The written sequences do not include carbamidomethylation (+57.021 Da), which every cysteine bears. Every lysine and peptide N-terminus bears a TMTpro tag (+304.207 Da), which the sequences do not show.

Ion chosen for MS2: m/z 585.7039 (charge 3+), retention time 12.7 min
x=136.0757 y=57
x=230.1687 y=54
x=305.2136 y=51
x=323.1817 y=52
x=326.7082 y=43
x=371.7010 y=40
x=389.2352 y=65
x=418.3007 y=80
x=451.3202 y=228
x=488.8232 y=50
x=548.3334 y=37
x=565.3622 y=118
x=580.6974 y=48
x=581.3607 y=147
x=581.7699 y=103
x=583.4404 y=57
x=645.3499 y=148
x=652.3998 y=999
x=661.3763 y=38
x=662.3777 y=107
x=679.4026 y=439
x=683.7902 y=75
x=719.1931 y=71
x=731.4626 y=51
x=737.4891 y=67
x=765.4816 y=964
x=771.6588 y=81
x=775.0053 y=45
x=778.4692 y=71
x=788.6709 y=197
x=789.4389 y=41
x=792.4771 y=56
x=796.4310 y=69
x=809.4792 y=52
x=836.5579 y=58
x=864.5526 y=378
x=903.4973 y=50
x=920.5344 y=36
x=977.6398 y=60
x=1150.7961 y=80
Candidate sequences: {"LYALVLVNNK": "99%"}
Molecular formula: C70[13C]14H141N15[15N]4O20 | Precursor error: -3.0 ppm | Intensity explained: 71% | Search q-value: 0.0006 | Protein's organism: Homo sapiens | Precursor neutral mass: 1754.090 Da | Order taken from the database: none
Annotation: b3 (652.3998) | b4 (765.4816) | y3 (679.4026) | b5 (864.5526) | y1 (451.3202) | b2 (581.3607) | y2 (565.3622) | y3-NH3 (662.3777) | b1 (418.3007) | y4 (778.4692) | a4 (737.4891) | b6 (977.6398) | a5 (836.5579) | imm. Y (136.0757) | tag ion (305.2136) | y2-NH3 (548.3334)

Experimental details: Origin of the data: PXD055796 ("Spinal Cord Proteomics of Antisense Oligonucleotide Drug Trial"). The sample comes from Homo sapiens. Sample conditions: run type: fraction series; material: spinal cord tissue; extract: high-pH reversed-phase peptide fraction; fraction: 54. Digestion was done with trypsin. Instrument used: Orbitrap Astral. Fragmentation used: HCD.